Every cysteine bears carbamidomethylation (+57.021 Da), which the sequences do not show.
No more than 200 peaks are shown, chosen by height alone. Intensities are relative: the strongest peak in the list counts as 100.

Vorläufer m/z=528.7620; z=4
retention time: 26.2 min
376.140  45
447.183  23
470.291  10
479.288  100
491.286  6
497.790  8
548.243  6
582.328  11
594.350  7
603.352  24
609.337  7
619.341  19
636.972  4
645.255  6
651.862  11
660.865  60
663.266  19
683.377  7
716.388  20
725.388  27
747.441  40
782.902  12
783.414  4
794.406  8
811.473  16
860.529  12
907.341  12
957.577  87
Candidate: M[Oxidation]EVATDEDFTPIKQDTKK, probability 99%
Mods: oxidation on M1
Chemical formula: C90H146N22O34S
Error: +4.6 ppm
Explained intensity: 81%
Backbone bonds with an ion: 9 of 17
Measured neutral mass: 2111.019 Da
Residues the ladder does not order: M1-T5, F9-T10, D15-K18
Fragment assignments: 470.291 is y8-H2O^2; 479.288 is y8^2; 491.286 is y4; 548.243 is b5; 582.328 is internal PIKQD; 594.350 is y10-H2O^2; 603.352 is y10^2; 619.341 is y5; 645.255 is b6-H2O; 651.862 is y11-H2O^2; 660.865 is y11^2; 663.266 is b6; 683.377 is internal PIKQDT; 716.388 is y12-H2O^2; 725.388 is y12^2; 747.441 is y6; 782.902 is y13^2; 860.529 is y7; 907.341 is b8; 957.577 is y8

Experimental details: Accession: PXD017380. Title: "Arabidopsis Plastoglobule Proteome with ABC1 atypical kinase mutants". Taxonomy: Arabidopsis thaliana. Sample conditions: strain: Col-0; time: 2.5 weeks growth; medium: soil, 16 hour photoperiod. Proteins were subjected to digestion with trypsin. Measured on Q Exactive.